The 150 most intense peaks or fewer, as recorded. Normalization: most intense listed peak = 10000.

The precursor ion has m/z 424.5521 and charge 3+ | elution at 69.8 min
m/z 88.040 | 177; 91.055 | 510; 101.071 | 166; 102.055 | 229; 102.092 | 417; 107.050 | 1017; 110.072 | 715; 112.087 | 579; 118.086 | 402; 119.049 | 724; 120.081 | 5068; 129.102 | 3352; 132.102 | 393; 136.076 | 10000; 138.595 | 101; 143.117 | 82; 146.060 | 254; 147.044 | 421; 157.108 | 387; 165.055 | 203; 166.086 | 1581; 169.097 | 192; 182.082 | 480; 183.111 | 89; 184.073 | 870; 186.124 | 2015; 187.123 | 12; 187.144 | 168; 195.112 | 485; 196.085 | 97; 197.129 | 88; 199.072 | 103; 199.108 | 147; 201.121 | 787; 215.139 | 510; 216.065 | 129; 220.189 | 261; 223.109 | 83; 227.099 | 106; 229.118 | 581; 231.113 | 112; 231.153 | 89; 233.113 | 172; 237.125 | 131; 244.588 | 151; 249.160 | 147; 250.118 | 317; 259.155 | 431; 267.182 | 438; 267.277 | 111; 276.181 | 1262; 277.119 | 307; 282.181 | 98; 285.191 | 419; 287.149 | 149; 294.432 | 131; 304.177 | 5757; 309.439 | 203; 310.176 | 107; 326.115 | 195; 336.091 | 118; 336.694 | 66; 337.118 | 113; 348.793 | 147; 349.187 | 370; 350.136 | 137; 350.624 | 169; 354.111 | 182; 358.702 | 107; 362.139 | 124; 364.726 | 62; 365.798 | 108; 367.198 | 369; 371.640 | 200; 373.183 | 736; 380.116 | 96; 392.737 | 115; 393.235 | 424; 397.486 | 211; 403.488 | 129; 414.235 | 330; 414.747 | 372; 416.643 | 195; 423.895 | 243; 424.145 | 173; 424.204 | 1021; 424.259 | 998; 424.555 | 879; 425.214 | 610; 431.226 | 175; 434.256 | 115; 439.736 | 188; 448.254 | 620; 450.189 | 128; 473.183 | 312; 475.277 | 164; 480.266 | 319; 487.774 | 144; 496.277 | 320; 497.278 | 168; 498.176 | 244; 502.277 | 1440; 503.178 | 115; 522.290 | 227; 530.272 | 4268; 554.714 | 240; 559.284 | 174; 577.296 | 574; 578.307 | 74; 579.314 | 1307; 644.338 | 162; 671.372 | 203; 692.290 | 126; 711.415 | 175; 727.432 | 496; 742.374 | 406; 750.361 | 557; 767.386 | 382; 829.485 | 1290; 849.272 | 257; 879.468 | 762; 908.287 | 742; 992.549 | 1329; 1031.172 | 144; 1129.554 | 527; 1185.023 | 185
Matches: {"RFPEYGKVEF": "99%"}
Mods: none
Formula: C61H86N14O16
Share of listed intensity explained: 55%
Cleavages seen: 7 of 9
Order taken from the database: R1-F2, V8-E9
Assigned peaks: y(1) (166.086) | y(4) (522.290) | y(5) (579.314) | y(6) (742.374) | b(2) (304.177) | b(3)^2+ (201.121) | b(4) (530.272) | b(6) (750.361) | b(7)^2+ (439.736) | y(2)-H2O (277.119) | b(2)-NH3 (287.149) | b(8)-H2O^2+ (480.266) | a(2) (276.181) | a(4) (502.277) | parent^3+ (424.555) | int GK (186.124) | int VE (229.118) | int GKV (285.191) | int YGK (349.187) | int EYG (350.136) | int GKVE (414.235) | int YGKV (448.254) | E immonium (102.055) | R-NH3 immonium (112.087) | F immonium (120.081) | Y immonium (136.076)

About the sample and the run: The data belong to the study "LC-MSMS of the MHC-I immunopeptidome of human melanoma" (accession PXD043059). Origin (species): Homo sapiens. Recorded for this sample: extract: MHC class I immunoprecipitated peptides. A protease was not used on the sample before the peptides were measured. Spectra from orbitrap.